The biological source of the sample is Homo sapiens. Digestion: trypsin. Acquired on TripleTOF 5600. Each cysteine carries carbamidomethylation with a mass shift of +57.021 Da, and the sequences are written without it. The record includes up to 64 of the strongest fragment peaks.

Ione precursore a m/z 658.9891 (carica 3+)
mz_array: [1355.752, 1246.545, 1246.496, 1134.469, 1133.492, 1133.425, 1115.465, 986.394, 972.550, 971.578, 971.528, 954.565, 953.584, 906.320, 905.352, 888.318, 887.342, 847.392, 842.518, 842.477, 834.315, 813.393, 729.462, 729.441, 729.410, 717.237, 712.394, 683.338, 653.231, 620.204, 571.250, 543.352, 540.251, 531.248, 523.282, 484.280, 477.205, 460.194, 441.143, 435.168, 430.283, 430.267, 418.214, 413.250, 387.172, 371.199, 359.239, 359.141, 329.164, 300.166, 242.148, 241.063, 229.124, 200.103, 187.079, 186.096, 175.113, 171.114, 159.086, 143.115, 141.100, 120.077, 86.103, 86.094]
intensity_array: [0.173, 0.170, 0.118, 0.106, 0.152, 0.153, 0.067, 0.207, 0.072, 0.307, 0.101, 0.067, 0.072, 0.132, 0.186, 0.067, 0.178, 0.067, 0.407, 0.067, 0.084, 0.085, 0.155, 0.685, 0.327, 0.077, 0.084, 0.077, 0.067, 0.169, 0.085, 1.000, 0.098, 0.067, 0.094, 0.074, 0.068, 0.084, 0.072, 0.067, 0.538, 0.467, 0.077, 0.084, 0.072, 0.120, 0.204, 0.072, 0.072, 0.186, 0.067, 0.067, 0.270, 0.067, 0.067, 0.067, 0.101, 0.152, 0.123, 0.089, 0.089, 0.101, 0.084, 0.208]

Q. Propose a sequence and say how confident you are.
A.
- AVECCPTSVELWLALAR [99%]

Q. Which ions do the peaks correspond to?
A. 359.239 y3 +LAR | 430.283 y4 +A | 543.352 y5 +L | 729.441 y6 +W | 842.518 y7 +L | 971.578 y8 +E | 1355.752 y12 | 171.114 b2 +AV | 460.194 b4 +EC | 905.352 b8 | 1246.545 b11 +VEL | 413.250 y4-NH3 | 887.342 b8-H2O | 986.394 b9-H2O | 1115.465 b10-H2O | 143.115 a2 | 359.141 int(CPT) | 86.094 imm. L/I

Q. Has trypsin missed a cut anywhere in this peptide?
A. No.

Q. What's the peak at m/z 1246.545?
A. That peak, m/z 1246.545, is b11: the first 11 residues (AVECCPTSVEL), charge 1+.